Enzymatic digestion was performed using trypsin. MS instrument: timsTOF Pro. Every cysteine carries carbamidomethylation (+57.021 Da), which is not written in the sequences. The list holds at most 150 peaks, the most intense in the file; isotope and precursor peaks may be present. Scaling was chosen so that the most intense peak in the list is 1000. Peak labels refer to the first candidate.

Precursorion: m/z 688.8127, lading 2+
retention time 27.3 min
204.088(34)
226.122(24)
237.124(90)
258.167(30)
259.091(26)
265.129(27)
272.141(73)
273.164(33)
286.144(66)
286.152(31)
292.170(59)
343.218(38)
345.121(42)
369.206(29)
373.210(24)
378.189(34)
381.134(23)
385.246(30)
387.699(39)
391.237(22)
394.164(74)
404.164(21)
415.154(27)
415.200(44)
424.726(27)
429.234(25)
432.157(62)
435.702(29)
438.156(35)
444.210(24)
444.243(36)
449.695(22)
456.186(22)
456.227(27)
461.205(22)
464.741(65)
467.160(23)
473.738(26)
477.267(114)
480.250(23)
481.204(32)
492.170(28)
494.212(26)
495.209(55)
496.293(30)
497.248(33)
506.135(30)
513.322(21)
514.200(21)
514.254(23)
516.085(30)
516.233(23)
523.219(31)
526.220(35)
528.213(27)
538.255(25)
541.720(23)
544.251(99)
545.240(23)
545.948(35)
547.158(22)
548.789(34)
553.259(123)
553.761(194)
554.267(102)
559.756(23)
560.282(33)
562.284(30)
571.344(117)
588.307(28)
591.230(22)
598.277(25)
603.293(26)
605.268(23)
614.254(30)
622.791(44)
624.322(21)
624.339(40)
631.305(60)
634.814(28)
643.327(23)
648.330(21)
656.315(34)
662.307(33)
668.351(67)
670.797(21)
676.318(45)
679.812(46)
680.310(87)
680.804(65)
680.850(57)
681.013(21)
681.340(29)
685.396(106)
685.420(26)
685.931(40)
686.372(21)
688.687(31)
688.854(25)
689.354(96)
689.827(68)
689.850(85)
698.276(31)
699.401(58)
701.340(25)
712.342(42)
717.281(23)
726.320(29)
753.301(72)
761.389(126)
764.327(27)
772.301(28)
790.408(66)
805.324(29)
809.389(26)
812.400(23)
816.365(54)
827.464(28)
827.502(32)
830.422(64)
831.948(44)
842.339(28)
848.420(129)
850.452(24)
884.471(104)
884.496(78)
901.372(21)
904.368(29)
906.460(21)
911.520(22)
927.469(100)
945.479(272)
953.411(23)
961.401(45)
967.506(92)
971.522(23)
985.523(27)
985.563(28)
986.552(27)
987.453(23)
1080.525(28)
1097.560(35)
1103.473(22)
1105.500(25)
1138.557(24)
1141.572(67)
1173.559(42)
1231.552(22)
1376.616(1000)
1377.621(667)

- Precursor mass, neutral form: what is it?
  The value is 1375.611 Da, the product of (m/z − 1.00728) and 2.

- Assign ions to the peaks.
  - CPS internal, 345.121
- y4-NH3, 373.210
- b4, 432.157
- y5, 477.267
- b9++, 494.212
- y10-H2O++, 544.251
- y10++, 553.259
- y12-NH3++, 622.791
- y6, 624.339
- y12++, 631.305
- parent-H2O++, 679.812
- parent-NH3++, 680.310
- b7, 753.301
- y7, 761.389
- y8-H2O, 830.422
- y8, 848.420
- y9-H2O, 927.469
- y9, 945.479
- y10, 1105.500

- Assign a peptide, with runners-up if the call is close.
  N[+0.9840]GVCPSHFSVGSK (99%)

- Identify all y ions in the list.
  y5, y6, y7, y8, y9, y10 and y12.

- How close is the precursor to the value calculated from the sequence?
  From the calculated m/z, 688.8168, an error of -6.0 ppm follows.